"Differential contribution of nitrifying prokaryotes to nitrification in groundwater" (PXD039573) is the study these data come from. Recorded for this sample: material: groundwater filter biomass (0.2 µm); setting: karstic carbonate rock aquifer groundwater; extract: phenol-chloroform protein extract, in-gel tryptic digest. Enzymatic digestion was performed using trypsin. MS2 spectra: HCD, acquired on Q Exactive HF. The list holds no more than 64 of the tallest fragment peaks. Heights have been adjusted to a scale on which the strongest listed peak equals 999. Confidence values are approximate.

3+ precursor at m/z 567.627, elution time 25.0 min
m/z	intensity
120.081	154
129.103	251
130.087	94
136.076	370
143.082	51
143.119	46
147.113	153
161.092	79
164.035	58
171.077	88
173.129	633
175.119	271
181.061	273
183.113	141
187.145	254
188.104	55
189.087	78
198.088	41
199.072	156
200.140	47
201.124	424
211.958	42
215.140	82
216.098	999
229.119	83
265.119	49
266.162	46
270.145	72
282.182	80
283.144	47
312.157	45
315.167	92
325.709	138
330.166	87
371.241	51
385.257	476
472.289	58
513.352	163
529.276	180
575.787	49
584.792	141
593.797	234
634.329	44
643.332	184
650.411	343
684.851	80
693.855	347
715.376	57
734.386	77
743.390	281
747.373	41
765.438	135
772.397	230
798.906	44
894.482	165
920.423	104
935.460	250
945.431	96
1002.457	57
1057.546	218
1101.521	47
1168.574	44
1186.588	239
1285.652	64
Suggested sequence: SQVTVEYEDHKPIR
Est. probability: 0.99
Runners-up: none
PTMs: none | Chemical formula: C74H117N21O25 | Intensity explained: 70% | Precursor neutral mass: 1699.859 Da
Matched peaks: 136.08 -> Y immonium | 173.13 -> VT-CO internal | 175.12 -> y1 | 183.11 -> VT-H2O internal | 188.10 -> a2 | 198.09 -> b2-H2O | 199.07 -> b2-NH3 | 201.12 -> VT internal | 216.10 -> b2 | 229.12 -> VE internal | 266.16 -> HK internal | 312.16 -> TVE-H2O internal | 315.17 -> b3 | 325.71 -> y5^2 | 330.17 -> TVE internal | 385.26 -> y3 | 513.35 -> y4 | 529.28 -> y8^2 | 584.79 -> y9-H2O^2 | 593.80 -> y9^2 | 634.33 -> y10-H2O^2 | 643.33 -> y10^2 | 650.41 -> y5 | 684.85 -> y11-H2O^2 | 693.86 -> y11^2 | 734.39 -> y12-H2O^2 | 743.39 -> y12^2 | 765.44 -> y6 | 798.91 -> y13-NH3^2 | 894.48 -> y7 | 1057.55 -> y8 | 1168.57 -> y9-H2O | 1186.59 -> y9 | 1285.65 -> y10